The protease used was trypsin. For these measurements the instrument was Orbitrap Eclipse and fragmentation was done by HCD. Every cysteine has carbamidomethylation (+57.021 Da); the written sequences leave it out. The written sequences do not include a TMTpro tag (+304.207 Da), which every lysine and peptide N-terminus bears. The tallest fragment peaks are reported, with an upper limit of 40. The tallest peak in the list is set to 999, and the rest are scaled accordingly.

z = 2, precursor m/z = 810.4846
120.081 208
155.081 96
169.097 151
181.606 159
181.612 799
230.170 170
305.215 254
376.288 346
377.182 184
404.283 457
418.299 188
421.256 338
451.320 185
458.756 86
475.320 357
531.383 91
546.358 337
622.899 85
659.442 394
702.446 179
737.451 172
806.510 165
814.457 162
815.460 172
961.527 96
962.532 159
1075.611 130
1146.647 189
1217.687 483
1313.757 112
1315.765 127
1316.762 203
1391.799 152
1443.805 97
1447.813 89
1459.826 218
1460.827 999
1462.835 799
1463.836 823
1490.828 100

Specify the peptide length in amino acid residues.
Residues: 13.

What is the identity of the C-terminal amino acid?
F (phenylalanine).

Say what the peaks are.
377.182: y4, 814.457: y8, 961.527: y9, 404.283: b1, 475.320: b2, 546.358: b3, 659.442: b4, 806.510: b5, 376.288: a1, 120.081: F immonium, 305.215: whole tag

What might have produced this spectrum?
VAALFPALRPGGF 0.99

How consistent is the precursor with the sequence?
Theoretical m/z 810.4833; mass error +1.6 ppm.